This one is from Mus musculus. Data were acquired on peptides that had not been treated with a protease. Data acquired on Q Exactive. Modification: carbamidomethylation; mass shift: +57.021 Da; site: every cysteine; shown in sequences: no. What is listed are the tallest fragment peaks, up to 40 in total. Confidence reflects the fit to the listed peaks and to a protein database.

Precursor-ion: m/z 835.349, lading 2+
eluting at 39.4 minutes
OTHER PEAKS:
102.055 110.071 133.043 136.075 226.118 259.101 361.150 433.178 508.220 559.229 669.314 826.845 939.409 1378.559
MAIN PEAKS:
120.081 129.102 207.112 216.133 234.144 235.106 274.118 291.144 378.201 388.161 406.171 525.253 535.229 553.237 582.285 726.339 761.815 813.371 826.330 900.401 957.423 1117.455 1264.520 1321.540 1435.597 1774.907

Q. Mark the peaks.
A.
234.14 y2
582.29 y6
669.31 y7
726.34 y8
813.37 y9
900.40 y10
957.42 y11
1117.46 y12
559.23 y12^2
1264.52 y13
1321.54 y14
1378.56 y15
761.82 y17^2
235.11 b2
406.17 b5
553.24 b6
216.13 y2-18
939.41 y11-18
274.12 b3-18
388.16 b5-18
535.23 b6-18
207.11 a2
259.10 int(SGGG)
120.08 immonium F
133.04 immonium C(cam)

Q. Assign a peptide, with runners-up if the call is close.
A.
- FSGGGFCGSSGSGFGSKS, 99%

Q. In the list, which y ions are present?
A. y2, y6, y7, y8, y9, y10, y11, y12, y13, y14, y15 and y17.